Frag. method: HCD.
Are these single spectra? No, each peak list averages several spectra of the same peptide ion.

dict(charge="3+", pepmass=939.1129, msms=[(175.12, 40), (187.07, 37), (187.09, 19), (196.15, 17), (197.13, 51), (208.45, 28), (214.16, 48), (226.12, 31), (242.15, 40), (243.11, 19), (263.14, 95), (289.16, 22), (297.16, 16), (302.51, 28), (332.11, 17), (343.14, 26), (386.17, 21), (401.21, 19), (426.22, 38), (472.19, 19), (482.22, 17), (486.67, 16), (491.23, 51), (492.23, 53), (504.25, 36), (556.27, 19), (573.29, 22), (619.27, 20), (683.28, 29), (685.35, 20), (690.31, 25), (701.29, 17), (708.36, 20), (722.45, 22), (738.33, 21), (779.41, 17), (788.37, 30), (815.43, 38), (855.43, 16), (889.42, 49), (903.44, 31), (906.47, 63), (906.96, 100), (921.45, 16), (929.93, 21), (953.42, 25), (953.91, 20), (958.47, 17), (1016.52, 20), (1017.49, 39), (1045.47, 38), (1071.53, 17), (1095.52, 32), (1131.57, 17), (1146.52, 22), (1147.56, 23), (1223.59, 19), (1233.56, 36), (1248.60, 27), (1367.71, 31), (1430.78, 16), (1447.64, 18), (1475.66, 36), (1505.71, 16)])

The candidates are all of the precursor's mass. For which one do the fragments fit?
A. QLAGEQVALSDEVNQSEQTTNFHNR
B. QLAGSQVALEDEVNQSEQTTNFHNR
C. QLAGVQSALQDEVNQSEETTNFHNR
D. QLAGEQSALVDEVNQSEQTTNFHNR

A fits best.

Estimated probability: 99%
Identified fragments:
y1: 175.12
y2: 289.16
y3: 426.22
y4: 573.29
y6: 788.37
y7: 889.42
y8: 1017.49
y9: 1146.52
y10: 1233.56
y12: 1475.66
y12 2+: 738.33
y16 2+: 953.42
y18 2+: 1045.47
y21 2+: 1223.59
b2: 242.15
y4-NH3: 556.27
y6-NH3 2+: 386.17
b5-NH3: 482.22
b7-H2O: 708.36
b8-H2O: 779.41
b11-NH3: 1095.52
a2: 214.16
internal SDE: 332.11
y16 2+ iso1: 953.91